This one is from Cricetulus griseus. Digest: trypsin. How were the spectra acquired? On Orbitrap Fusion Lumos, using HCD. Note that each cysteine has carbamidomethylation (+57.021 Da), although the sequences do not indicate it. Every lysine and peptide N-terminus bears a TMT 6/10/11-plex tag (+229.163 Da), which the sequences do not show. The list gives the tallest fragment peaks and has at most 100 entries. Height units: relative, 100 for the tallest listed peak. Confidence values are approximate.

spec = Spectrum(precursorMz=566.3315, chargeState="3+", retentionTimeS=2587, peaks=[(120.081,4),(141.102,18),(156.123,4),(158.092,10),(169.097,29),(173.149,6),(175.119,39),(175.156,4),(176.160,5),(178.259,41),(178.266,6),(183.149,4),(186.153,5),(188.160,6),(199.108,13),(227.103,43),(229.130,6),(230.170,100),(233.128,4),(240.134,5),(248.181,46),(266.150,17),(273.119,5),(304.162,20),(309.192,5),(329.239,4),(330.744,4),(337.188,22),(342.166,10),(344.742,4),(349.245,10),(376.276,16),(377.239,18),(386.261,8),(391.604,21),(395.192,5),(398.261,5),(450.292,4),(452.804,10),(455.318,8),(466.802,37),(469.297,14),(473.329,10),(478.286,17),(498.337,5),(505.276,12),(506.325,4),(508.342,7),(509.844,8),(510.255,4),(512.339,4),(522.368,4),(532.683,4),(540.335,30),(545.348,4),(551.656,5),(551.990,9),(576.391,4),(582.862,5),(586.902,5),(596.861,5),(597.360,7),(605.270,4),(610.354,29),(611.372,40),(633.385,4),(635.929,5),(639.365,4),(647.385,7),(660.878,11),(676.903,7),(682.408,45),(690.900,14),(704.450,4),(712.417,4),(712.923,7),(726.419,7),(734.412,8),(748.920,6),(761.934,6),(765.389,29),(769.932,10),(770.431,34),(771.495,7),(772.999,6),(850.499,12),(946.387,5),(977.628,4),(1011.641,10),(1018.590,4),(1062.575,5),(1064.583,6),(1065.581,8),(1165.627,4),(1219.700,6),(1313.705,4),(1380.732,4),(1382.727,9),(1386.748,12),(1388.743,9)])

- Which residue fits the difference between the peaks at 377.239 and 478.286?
  The gap is 101.047, which matches threonine (T), residue mass 101.048.

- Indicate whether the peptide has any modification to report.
  No modification to report.

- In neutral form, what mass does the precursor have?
  Take the m/z, subtract 1.00728, multiply what remains by 3, and you get 1695.973 Da.

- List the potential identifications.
  FTPKPYTSAAR
Confidence: high, 99%
Not ruled out: -

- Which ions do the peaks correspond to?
  120.081 [imm F], 158.092 [y1-NH3], 175.119 [y1], 229.130 [y2-NH3], 230.170 [intact tag], 349.245 [a1], 377.239 [b1], 450.292 [a2], 466.802 [b4++], 478.286 [b2], 505.276 [y5], 506.325 [b5-H2O++], 596.861 [b6++], 597.360 [b6++ isotope], 610.354 [y9++], 647.385 [b7++], 660.878 [y10++], 690.900 [b8++], 726.419 [b9++], 761.934 [b10++], 765.389 [y7], 1011.641 [b5-H2O], 1219.700 [y9]

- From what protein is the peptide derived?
  Zona occludens protein 1 (Tjp1, A0A9J7JLA0), residues 1525 to 1535; number of other genes with the same peptide: 1.